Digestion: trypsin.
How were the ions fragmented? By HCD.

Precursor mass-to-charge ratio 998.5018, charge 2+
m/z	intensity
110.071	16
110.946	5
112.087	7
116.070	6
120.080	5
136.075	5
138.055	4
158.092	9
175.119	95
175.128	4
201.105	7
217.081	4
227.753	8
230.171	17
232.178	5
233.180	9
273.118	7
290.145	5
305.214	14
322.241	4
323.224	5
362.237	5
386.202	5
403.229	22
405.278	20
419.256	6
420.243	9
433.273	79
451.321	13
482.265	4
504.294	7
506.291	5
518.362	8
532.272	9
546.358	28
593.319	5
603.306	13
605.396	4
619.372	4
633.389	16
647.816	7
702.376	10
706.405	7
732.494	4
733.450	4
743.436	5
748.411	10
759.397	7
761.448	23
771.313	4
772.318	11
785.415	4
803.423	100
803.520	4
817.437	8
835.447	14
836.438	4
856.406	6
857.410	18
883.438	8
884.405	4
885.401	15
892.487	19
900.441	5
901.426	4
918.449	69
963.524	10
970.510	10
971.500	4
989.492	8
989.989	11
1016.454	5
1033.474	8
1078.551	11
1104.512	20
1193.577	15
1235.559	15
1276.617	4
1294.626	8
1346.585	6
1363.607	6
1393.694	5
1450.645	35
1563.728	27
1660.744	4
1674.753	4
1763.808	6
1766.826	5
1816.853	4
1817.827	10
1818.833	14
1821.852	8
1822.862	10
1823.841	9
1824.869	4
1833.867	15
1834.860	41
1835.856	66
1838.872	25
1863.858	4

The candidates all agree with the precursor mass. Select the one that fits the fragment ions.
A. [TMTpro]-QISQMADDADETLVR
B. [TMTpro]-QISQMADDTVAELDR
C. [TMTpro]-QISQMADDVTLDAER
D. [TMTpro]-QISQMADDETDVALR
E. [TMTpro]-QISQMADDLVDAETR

[TMTpro]-QISQMADDTVAELDR, candidate B.

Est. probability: 99%
Ion assignments: [(175.119, "y1"), (290.145, "y2"), (403.229, "y3"), (532.272, "y4"), (603.306, "y5"), (702.376, "y6"), (803.423, "y7"), (918.449, "y8"), (1033.474, "y9"), (1104.512, "y10"), (1235.559, "y11"), (1363.607, "y12"), (1450.645, "y13"), (1563.728, "y14"), (433.273, "b1"), (546.358, "b2"), (633.389, "b3"), (761.448, "b4"), (892.487, "b5"), (963.524, "b6"), (1078.551, "b7"), (1193.577, "b8"), (1294.626, "b9"), (1393.694, "b10"), (158.092, "y1-NH3"), (273.118, "y2-NH3"), (386.202, "y3-NH3"), (785.415, "y7-H2O"), (900.441, "y8-H2O"), (901.426, "y8-NH3"), (1016.454, "y9-NH3"), (1346.585, "y12-NH3"), (743.436, "b4-H2O"), (1276.617, "b9-H2O"), (405.278, "a1"), (518.362, "a2"), (605.396, "a3"), (733.450, "a4"), (989.492, "parent-H2O(2+)"), (989.989, "parent-NH3(2+)"), (217.081, "DT internal"), (112.087, "imm. R-NH3"), (305.214, "cleaved tag")]